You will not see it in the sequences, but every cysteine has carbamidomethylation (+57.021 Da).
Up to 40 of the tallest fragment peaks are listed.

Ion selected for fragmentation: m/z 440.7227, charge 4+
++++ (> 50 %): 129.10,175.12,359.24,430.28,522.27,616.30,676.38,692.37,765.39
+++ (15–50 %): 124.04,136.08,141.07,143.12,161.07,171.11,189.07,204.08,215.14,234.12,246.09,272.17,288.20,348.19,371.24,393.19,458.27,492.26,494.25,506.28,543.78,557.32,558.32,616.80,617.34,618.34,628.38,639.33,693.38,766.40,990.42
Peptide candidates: unidentified

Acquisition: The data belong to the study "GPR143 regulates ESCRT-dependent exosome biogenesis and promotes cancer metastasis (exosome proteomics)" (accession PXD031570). The specimen is from Homo sapiens. Conditions of this sample: strain: MCF7; material: exosomes. The instrument in this experiment was Q Exactive. Fragment m/z values are accurate only to about 0.5.